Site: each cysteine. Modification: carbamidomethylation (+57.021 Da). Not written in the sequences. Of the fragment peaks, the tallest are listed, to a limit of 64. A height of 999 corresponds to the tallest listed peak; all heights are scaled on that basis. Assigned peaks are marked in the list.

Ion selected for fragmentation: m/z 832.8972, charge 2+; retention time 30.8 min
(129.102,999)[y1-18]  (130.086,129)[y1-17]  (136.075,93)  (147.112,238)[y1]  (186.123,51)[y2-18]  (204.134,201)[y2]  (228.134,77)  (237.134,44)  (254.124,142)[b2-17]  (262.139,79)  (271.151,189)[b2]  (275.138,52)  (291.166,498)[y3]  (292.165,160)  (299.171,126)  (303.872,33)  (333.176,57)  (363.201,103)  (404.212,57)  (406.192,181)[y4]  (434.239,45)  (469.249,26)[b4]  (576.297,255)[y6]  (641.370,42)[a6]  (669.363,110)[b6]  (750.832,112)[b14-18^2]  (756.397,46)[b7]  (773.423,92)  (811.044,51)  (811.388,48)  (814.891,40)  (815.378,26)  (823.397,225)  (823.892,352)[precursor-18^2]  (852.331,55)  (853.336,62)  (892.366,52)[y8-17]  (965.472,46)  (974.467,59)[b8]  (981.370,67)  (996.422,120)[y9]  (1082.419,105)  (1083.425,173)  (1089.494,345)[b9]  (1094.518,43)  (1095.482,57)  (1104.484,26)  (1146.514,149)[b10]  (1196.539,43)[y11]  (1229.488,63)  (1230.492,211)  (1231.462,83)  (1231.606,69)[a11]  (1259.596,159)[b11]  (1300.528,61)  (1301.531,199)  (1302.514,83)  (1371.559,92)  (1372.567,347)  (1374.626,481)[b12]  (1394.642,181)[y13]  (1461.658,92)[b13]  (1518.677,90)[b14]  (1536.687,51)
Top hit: NRPTSISW(+31.99)DGLDSGK
ID confidence: 90%
Formula: C69H109N21O27; Error: -0.2 ppm; Explained intensity: 63%; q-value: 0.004; Protein: Phosphatidylethanolamine-binding protein 1 (PEBP1, P30086); Location: 48-62; Neutral mass: 1663.780 Da; Stretches of unproven order: N1-R2, P3-T4, S5-I6

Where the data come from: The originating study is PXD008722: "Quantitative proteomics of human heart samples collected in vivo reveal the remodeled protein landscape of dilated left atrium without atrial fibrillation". Sample organism: Homo sapiens. Recorded for this sample: material: right atrium biopsy; clinical group: mitral valve regurgitation; fraction: 12. The digest was prepared with trypsin. Mass spectrometer: Q Exactive. Fragmentation method: HCD.